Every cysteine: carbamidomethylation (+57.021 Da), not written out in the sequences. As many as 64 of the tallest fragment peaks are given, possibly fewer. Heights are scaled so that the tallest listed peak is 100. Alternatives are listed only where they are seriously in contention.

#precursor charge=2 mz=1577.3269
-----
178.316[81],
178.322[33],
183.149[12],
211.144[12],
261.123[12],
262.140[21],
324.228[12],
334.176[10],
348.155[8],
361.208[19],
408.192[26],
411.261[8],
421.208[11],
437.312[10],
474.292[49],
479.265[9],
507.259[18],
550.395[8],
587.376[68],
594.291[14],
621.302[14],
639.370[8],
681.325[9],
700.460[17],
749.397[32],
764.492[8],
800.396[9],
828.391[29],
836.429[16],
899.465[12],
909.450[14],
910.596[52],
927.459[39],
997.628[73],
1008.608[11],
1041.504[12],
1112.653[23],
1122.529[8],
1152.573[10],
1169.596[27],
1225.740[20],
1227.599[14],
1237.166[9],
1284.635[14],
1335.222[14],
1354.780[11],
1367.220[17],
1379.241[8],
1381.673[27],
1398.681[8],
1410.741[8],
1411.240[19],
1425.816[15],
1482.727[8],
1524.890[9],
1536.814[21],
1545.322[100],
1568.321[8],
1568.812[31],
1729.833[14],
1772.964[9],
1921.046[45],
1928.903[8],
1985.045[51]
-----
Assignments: {"183.149": "internal PL-CO", "211.144": "internal PL", "261.123": "internal PY", "262.140": "y2", "324.228": "internal PLI", "334.176": "b3", "348.155": "internal SPY", "361.208": "y3", "408.192": "internal PYF", "411.261": "internal SPLI", "421.208": "b4", "437.312": "internal PLIL", "474.292": "y4", "507.259": "internal PYFV", "550.395": "internal PLILL", "587.376": "y5", "621.302": "internal PYFVN", "681.325": "b6", "700.460": "y6", "749.397": "internal PYFVNK", "800.396": "a7", "828.391": "b7", "899.465": "a8", "909.450": "b8-H2O", "910.596": "y8", "927.459": "b8", "997.628": "y9", "1041.504": "b9", "1112.653": "y10", "1122.529": "b20++", "1152.573": "b10-NH3", "1169.596": "b10", "1225.740": "y11", "1227.599": "b22++", "1237.166": "y22++", "1335.222": "y24-CH4SO++", "1354.780": "y12", "1367.220": "y24++", "1381.673": "b12", "1410.741": "y25++", "1411.240": "y25++ 13C", "1425.816": "y13", "1482.727": "b13", "1524.890": "y14", "1545.322": "parent-CH4SO++", "1568.321": "parent-H2O++", "1568.812": "parent-NH3++", "1772.964": "y16", "1921.046": "y18-CH4SO", "1928.903": "b17", "1985.045": "y18"}
Ranked matches:
1) GYLSPYFVNKPDTM[Oxidation]VAELDSPLILLVDK [firm]
Formula: C146H229N31O44S
Monoisotopic mass: 3152.6355 Da
Precursor mass error: +1.2 ppm
Measured neutral mass: 3152.639 Da
Stretches of unproven order: G1-L3, P5-Y6, P11-D12, P21-L22, D27-K28

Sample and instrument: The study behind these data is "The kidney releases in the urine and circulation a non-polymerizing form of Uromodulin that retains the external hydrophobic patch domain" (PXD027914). Sample details: organism: Homo sapiens; method: Orbitrap Fusion Lumos, trypsin digest, EThcD. The digesting enzyme was trypsin. Ion dissociation was performed by HCD.